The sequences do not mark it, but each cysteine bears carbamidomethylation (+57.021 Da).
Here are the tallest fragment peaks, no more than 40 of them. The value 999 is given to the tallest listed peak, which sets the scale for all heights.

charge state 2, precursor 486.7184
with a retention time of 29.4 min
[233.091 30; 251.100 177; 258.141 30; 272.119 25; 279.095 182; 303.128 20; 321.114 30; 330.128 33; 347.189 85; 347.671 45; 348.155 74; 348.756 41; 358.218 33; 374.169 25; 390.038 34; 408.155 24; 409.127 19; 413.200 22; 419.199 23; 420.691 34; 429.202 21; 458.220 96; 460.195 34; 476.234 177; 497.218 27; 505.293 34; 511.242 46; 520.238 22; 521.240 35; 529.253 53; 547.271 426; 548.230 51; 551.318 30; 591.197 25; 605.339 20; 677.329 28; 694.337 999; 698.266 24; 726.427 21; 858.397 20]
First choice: DYFAEAEK
ID confidence: 99%
Mods: none; Calculated mass: 971.4236 Da; Explained intensity: 77%; Protein: Major capsid protein (14, Q9B0A7); Protein positions: 29-36; Protein's organism: Mycobacterium phage; Order taken from the database: A6-K8
Fragment annotation:
- 694.337: y6
- 547.271: y5
- 279.095: b2
- 251.100: a2
- 476.234: y4
- 458.220: y4-H2O
- 347.189: y3
- 348.155: internal FAE
- 529.253: y5-H2O
- 347.671: y6^2+
- 420.691: y7-NH3^2+
- 330.128: internal EAE
- 258.141: y2-H2O
- 408.155: b3-H2O
- 429.202: y7^2+

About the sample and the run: The sample comes from Mycobacterium phage Bxb1. Pelleted phage particles lysed in 5% SDS/TEAB, S-trap trypsin digestion, desalting; nanoElute 2 with Aurora C18 column, 60 min gradient, timsTOF Pro 2 DDA-PASEF. Conditions of this sample: material: purified phage particles; extract: SDS lysate, S-trap tryptic digest. Proteolysis was carried out with trypsin. Data acquired on timsTOF Pro 2.